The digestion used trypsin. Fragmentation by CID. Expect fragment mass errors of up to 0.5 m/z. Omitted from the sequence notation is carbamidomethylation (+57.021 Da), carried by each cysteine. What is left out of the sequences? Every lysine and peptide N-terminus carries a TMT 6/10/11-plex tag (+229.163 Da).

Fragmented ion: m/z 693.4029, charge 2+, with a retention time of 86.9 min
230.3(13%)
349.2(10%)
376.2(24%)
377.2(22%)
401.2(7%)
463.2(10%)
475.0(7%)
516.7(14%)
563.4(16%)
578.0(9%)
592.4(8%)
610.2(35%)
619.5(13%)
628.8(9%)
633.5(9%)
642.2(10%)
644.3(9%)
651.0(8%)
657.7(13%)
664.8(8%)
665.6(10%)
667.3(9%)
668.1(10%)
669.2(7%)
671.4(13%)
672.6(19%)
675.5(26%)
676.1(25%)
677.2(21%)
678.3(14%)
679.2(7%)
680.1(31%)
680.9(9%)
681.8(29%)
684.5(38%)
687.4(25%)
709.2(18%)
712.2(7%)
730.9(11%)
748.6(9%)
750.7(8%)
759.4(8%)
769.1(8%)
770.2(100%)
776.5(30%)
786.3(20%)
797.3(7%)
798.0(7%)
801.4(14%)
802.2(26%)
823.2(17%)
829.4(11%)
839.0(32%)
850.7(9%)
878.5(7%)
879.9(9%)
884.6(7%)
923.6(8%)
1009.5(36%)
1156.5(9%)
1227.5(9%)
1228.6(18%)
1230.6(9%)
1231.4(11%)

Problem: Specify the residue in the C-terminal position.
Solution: Lysine (K).

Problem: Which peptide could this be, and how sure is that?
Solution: {"FWNVFSK": "confident"}

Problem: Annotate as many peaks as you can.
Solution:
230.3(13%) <n/a>
349.2(10%) <a1>
376.2(24%) <y1>
377.2(22%) <n/a>
401.2(7%) <n/a>
463.2(10%) <y2>
475.0(7%) <n/a>
516.7(14%) <n/a>
563.4(16%) <b2>
578.0(9%) <n/a>
592.4(8%) <y3-H2O>
610.2(35%) <y3>
619.5(13%) <n/a>
628.8(9%) <n/a>
633.5(9%) <n/a>
642.2(10%) <n/a>
644.3(9%) <n/a>
651.0(8%) <n/a>
657.7(13%) <n/a>
664.8(8%) <n/a>
665.6(10%) <n/a>
667.3(9%) <n/a>
668.1(10%) <n/a>
669.2(7%) <n/a>
671.4(13%) <n/a>
672.6(19%) <n/a>
675.5(26%) <n/a>
676.1(25%) <n/a>
677.2(21%) <n/a>
678.3(14%) <n/a>
679.2(7%) <n/a>
680.1(31%) <n/a>
680.9(9%) <n/a>
681.8(29%) <n/a>
684.5(38%) <precursor-H2O++>
687.4(25%) <n/a>
709.2(18%) <y4>
712.2(7%) <n/a>
730.9(11%) <n/a>
748.6(9%) <n/a>
750.7(8%) <n/a>
759.4(8%) <b4-NH3>
769.1(8%) <n/a>
770.2(100%) <n/a>
776.5(30%) <b4>
786.3(20%) <n/a>
797.3(7%) <n/a>
798.0(7%) <n/a>
801.4(14%) <n/a>
802.2(26%) <n/a>
823.2(17%) <n/a>
829.4(11%) <n/a>
839.0(32%) <n/a>
850.7(9%) <n/a>
878.5(7%) <n/a>
879.9(9%) <n/a>
884.6(7%) <n/a>
923.6(8%) <b5>
1009.5(36%) <y6>
1156.5(9%) <n/a>
1227.5(9%) <n/a>
1228.6(18%) <n/a>
1230.6(9%) <n/a>
1231.4(11%) <n/a>

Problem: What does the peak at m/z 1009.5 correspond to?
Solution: At m/z 1009.5: y6, corresponding to the last 6 residues (WNVFSK), charge 1+.

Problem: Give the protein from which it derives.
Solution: Fizzy-related protein homolog (Fzr1, Q9R1K5), residues 469 to 475.